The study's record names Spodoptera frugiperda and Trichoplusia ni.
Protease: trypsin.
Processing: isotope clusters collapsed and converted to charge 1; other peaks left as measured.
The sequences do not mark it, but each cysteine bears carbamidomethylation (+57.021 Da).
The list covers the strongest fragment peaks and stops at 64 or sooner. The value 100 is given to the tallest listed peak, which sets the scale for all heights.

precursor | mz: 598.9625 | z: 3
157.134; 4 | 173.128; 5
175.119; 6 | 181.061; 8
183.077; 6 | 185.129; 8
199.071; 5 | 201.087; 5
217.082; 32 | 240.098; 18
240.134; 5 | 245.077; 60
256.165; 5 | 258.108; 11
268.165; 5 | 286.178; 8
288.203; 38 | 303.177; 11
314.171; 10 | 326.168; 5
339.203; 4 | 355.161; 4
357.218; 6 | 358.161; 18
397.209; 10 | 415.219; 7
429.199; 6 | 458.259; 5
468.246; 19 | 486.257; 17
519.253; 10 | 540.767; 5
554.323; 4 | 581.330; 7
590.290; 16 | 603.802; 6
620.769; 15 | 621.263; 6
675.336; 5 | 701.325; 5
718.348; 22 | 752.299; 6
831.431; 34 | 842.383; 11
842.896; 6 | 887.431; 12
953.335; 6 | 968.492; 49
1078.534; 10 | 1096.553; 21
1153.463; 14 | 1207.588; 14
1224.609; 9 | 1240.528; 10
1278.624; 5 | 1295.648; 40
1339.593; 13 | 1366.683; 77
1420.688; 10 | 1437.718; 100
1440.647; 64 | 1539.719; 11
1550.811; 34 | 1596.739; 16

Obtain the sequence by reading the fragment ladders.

Neutral mass 1793.866 Da (precursor m/z 598.9625, 3+).

The y ladder begins at 19.018 (water plus a proton) and is read from the C-terminus:
y1 175.119: +156.101 = R
y2 303.177: +128.058 = Q
y4 519.253: +216.076 = a gap, perhaps D + T, or E + S
y5 590.290: +71.037 = A
y6 718.348: +128.058 = Q
y7 831.431: +113.083 = L/I
y8 968.492: +137.061 = H
y9 1096.553: +128.061 = Q
y10 1224.609: +128.056 = Q
y11 1295.648: +71.039 = A
y12 1366.683: +71.035 = A
y13 1437.718: +71.035 = A
y14 1550.811: +113.093 = L/I
Gap between the last y ion and the whole peptide (MH+): 244.06 = a gap, perhaps D + E

Reading from the N-terminal end, the b series starts at a proton (1.007):
b2 245.077: +244.070 = a gap, perhaps D + E, or M(+15.99) + P
b3 358.161: +113.084 = L/I
b4 429.199: +71.038 = A

Sequence with mass gaps: [244.070 Da]LAAAQQHLQA[216.076 Da]QR. L is written for L/I.

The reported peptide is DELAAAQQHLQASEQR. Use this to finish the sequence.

Gap 244.070 -> DE (244.070)
Gap 216.076 -> SE (216.075)
Whole peptide: calculated 1793.866 Da, measured 1793.866.

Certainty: 99%
Fragment annotation:
1437.72: y13
1366.68: y12
245.08: b2
968.49: y8
1295.65: y11
1550.81: y14
831.43: y7
217.08: a2
718.35: y6
1096.55: y9
358.16: b3
240.10: int(EQ-H2O)
590.29: y5
1207.59: y10-NH3
303.18: y2
258.11: int(EQ)
1420.69: y13-NH3
519.25: y4
314.17: int(ELA)
1078.53: y9-H2O
1224.61: y10
185.13: int(LA)
429.20: b4
603.80: y10-H2O++
175.12: y1
1278.62: y11-NH3
675.34: y12-NH3++
701.33: y6-NH3
256.17: int(LAA)
157.13: int(LA-CO)